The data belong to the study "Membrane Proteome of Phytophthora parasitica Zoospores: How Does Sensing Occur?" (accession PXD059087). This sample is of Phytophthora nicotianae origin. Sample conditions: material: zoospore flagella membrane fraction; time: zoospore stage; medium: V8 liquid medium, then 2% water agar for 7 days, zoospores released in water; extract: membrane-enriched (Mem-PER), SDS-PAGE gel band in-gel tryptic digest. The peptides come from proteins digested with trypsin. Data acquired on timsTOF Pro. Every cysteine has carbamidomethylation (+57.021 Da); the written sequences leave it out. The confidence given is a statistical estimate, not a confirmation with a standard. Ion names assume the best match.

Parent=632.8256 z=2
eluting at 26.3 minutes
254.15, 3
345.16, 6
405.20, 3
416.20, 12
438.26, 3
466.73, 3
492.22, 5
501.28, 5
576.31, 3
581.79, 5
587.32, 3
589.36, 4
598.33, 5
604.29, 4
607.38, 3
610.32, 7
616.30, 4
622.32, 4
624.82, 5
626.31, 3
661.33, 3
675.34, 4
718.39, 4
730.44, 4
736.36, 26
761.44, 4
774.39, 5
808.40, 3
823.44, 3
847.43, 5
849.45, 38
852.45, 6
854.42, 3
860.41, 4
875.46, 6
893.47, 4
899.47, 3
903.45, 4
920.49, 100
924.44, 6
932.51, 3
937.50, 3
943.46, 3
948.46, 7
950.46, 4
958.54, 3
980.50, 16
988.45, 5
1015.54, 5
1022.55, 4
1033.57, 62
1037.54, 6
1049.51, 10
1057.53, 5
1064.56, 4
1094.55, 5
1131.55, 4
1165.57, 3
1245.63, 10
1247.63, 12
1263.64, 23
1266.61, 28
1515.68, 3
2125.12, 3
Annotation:
* 622.32 = y(5)
* 736.36 = y(6) +N
* 849.45 = y(7) +L
* 920.49 = y(8) +A
* 1033.57 = y(9) +I
* 345.16 = b(3) +ACI
* 416.20 = b(4) +A
* 903.45 = y(8)-NH3
Proposed peptide: ACIALNDNFVK 0.99
PTMs: only the fixed ones; Theoretical neutral mass: 1263.6282 Da; Explained intensity: 46%; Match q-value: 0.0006; Neutral mass: 1263.637 Da